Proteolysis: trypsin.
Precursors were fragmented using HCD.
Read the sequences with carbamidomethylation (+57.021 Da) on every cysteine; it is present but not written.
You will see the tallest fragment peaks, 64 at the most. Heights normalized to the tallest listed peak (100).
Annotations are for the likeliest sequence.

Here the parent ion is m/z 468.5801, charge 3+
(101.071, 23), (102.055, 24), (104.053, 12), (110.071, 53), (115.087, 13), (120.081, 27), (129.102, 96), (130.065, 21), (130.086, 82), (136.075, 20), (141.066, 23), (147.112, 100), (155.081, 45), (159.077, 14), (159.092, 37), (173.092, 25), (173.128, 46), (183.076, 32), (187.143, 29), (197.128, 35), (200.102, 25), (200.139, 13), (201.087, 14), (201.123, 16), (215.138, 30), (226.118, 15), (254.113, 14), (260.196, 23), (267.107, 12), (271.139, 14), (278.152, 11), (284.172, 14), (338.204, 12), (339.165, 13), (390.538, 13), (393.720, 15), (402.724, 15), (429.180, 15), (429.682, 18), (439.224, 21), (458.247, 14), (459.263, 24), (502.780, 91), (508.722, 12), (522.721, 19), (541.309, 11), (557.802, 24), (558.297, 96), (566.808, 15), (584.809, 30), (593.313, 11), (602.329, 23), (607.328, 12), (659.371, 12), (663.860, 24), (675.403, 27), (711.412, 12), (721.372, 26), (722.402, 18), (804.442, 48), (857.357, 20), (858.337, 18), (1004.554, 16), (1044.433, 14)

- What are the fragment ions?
  147.112 y1
278.152 y2
675.403 y5
338.204 y5^2+
804.442 y6
402.724 y6^2+
459.263 y7^2+
1004.554 y8
502.780 y8^2+
566.808 y9^2+
602.329 y10^2+
201.087 b2
129.102 y1-H2O
130.086 y1-NH3
393.720 y6-H2O^2+
557.802 y9-H2O^2+
558.297 y9-NH3^2+
183.076 b2-H2O
254.113 b3-H2O
102.055 a1
173.092 a2
173.128 int(SI-CO)
200.102 int(AQ)
201.123 int(SI)
271.139 int(AAQ)
101.071 Q immonium
104.053 M immonium

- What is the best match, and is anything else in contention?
  EAAQSIEQRLMK, 99%